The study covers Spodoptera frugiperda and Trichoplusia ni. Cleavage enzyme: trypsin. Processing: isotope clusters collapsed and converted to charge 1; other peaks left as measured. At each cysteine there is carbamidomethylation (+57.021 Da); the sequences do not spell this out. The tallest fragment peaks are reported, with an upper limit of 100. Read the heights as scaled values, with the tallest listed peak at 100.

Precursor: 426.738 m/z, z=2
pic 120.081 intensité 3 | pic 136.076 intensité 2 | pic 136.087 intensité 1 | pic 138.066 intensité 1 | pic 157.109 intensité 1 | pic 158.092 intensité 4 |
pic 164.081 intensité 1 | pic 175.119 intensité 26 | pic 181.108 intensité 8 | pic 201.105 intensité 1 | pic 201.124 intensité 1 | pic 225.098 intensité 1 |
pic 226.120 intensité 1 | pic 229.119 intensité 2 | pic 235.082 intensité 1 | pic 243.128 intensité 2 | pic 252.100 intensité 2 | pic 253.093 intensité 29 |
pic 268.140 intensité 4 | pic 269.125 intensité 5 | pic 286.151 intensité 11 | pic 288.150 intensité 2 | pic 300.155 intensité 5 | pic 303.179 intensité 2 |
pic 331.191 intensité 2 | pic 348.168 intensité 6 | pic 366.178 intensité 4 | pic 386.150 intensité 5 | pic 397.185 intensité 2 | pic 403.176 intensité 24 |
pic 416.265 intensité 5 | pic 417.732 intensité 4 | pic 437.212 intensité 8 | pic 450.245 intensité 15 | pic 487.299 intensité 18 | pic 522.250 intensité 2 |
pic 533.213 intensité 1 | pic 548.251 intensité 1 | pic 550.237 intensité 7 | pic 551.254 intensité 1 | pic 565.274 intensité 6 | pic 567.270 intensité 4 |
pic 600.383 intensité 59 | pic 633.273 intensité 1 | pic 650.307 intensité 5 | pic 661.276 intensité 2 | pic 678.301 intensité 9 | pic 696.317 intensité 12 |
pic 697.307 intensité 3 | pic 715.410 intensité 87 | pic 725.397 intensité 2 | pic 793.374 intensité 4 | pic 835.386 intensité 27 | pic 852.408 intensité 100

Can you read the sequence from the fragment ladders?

The neutral mass of the precursor (m/z 426.738, 2+) is 851.461 Da.

Beginning at water plus a proton (19.018), read the y ions from the C-terminus:
y1 175.119: +156.101 = R
y2 303.179: +128.060 = Q
y3 416.265: +113.086 = L/I
y4 487.299: +71.034 = A
y5 600.383: +113.084 = L/I
y6 715.410: +115.027 = D
Mass difference, last y ion to MH+: 137.06 = H

b ions, from the N-terminus, starting at a proton (1.007):
b2 253.093: +252.086 = a gap (could be D + H, in either order)
b3 366.178: +113.085 = L/I
b4 437.212: +71.034 = A
End of the b ladder to MH+ - H2O: 397.25 = a gap, not read here

The peptide matched here is HDLAIQR; its mass is calculated as 851.461 Da. The mass differences alone cannot distinguish L from I.

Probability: 99%
Interpreted peaks: y1-H2O at 157.11 | y1-NH3 at 158.09 | y1 at 175.12 | int DL-CO at 201.12 | a2 at 225.10 | int DL at 229.12 | b2-H2O at 235.08 | b2 at 253.09 | y2-NH3 at 286.15 | int DLA at 300.16 | y2 at 303.18 | b3-H2O at 348.17 | b3 at 366.18 | y3 at 416.27 | precursor-H2O²⁺ at 417.73 | b4 at 437.21 | y4 at 487.30 | y5 at 600.38 | y6 at 715.41